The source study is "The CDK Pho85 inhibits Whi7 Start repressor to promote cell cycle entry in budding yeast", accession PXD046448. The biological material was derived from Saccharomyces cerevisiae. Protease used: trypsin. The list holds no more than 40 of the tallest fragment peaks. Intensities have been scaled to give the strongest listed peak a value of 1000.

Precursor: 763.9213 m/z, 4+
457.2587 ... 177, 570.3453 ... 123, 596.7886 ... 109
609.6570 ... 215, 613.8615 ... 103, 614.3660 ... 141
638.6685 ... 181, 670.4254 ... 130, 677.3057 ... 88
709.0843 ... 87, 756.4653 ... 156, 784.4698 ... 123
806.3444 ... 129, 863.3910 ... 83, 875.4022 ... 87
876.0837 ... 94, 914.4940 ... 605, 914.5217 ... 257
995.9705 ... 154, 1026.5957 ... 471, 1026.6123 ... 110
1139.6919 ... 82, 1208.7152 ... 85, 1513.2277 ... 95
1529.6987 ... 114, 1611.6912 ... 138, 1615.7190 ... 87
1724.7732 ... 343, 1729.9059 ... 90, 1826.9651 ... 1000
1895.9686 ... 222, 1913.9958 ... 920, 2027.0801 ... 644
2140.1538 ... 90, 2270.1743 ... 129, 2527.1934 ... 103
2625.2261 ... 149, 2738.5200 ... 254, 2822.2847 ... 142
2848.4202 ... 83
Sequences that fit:
* SRVLTINELISPNLDTESNSLLATPARK [probable]
Elemental formula: C131H226N38O45; Calculated mass: 3051.6564 Da; Backbone bonds with an ion: 8 of 27; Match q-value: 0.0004; Protein: Protein SRL3 (SRL3, P36167); Organism: Saccharomyces cerevisiae; Measured neutral mass: 3051.656 Da; Stretches of unproven order: S1-I6, N13-L21, L22-K28
Ions assigned: 457.2587 [b8++], 570.3453 [b10++], 609.6570 [y17+++], 613.8615 [b11++], 614.3660 [b11++ isotope], 638.6685 [y18+++], 670.4254 [b6+], 756.4653 [y7+], 784.4698 [b7+], 1026.5957 [b9+], 1139.6919 [b10+], 1208.7152 [b11-H2O+], 1729.9059 [y16+], 1826.9651 [y17+], 1895.9686 [y18-H2O+], 1913.9958 [y18+], 2027.0801 [y19+], 2140.1538 [y20+]